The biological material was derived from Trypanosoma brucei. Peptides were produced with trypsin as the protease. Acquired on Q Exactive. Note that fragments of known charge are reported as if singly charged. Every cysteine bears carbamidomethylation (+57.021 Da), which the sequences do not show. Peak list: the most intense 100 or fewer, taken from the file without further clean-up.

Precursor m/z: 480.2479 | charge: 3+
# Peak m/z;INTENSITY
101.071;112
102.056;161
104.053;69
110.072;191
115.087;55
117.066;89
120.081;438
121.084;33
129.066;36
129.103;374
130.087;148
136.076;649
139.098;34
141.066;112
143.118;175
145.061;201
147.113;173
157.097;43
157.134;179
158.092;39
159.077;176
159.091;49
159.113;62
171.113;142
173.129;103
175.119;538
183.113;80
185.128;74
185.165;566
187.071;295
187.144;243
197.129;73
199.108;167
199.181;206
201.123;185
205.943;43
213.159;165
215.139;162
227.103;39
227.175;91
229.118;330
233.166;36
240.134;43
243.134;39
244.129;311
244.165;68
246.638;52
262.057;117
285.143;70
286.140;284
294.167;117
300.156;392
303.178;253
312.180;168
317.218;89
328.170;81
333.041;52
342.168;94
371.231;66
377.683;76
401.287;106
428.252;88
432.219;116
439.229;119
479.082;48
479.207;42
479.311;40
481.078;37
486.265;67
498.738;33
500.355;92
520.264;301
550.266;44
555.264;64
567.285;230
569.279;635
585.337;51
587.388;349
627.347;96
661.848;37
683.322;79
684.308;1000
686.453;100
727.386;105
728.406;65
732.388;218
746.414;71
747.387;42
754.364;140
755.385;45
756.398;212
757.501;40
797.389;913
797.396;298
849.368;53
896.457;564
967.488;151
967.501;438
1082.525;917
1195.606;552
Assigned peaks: 101.071 immonium Q, 102.056 immonium E, 110.072 immonium H, 117.066 a2, 145.061 b2, 158.092 y1-NH3, 175.119 y1, 244.129 b3, 285.143 y4^2, 286.140 int DAV, 300.156 int IDA, 303.178 y2, 432.219 y3, 569.279 y4, 684.308 y5, 797.389 y6, 896.457 y7, 967.501 y8, 1082.525 y9, 1195.606 y10
Sequence: SGVIDAVIDHEQR - secure
Modifications: none | Formula: C60H99N19O22 | Theoretical neutral mass: 1437.7212 Da | Intensity explained: 43% | Backbone bonds with an ion: 11 of 12 | Organism: Trypanosoma brucei | Neutral mass: 1437.722 Da